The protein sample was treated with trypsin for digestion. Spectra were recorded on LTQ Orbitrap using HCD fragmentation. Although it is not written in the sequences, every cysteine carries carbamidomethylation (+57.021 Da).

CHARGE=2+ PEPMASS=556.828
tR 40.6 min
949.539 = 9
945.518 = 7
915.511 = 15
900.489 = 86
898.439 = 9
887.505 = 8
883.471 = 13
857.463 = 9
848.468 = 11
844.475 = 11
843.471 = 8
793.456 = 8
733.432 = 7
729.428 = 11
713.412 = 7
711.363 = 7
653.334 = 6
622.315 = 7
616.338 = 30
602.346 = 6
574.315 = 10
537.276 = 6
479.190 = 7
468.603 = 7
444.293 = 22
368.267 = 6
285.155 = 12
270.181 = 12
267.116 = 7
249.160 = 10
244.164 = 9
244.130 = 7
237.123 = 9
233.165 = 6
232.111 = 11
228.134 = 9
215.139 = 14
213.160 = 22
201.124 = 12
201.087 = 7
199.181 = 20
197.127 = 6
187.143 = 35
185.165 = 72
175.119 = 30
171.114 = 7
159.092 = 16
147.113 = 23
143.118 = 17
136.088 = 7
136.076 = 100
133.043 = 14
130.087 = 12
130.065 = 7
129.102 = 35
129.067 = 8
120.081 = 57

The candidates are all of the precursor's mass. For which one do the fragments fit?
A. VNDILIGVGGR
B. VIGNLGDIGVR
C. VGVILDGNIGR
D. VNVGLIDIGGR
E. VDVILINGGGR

B
Counting the matched b and y ions gives 1 for A, 8 for B, 1 for C, 1 for D and 1 for E.

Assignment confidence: very high
Ion assignments:
- 175.119: y1
- 444.293: y4
- 616.338: y6
- 729.428: y7
- 843.471: y8
- 900.489: y9
- 213.160: b2
- 270.181: b3
- 883.471: y9-NH3
- 185.165: a2
- 285.155: int IGN